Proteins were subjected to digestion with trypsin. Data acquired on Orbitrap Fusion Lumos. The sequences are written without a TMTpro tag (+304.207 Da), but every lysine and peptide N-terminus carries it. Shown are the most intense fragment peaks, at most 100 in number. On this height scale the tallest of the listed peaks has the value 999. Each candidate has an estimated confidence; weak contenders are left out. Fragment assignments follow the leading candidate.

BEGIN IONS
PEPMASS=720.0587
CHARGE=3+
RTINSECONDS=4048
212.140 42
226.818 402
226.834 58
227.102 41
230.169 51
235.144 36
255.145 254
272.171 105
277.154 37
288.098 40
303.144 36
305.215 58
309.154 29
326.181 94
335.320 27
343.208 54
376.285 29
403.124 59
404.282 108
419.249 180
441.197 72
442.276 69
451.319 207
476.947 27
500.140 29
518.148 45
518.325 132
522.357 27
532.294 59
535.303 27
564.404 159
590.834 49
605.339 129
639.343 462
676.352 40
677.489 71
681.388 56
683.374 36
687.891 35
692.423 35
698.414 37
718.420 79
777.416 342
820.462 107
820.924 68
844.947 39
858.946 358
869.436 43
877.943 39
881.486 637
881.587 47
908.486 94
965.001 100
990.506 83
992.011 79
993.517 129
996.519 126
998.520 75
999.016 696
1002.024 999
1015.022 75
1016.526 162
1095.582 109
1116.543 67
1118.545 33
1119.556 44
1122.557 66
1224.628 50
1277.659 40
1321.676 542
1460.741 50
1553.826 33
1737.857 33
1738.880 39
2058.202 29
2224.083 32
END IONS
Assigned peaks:
227.102	PE internal
255.145	y2-NH3
272.171	y2
277.154	YI internal
305.215	whole tag
326.181	y3-NH3
343.208	y3
376.285	a1
404.282	b1
419.249	b4++
441.197	PEVD internal
442.276	y4
518.325	b2
532.294	b6++
605.339	y5
639.343	b8++
681.388	b3
718.420	y6
777.416	b10++
820.462	b4-NH3
820.924	y13++
858.946	b11++
869.436	y14-NH3++
877.943	y14++
881.486	y7
908.486	b12++
996.519	y8
1095.582	y9
1224.628	y10
1321.676	y11
1460.741	y12-NH3
1553.826	b10
1737.857	y14-NH3
Rank 1: VNYRPEVDYIYVAPR
Confidence in the match: confident
Elemental formula: C94[13C]7H153N23[15N]2O27 | Mass error: -0.0 ppm | Share of listed intensity explained: 51% | Protein match: PNPLA domain-containing protein (Bd3882, Q6MGP2) | Residues: 346-360 | Species: Bdellovibrio bacteriovorus | Precursor neutral mass: 2157.154 Da | Stretches of unproven order: P14-R15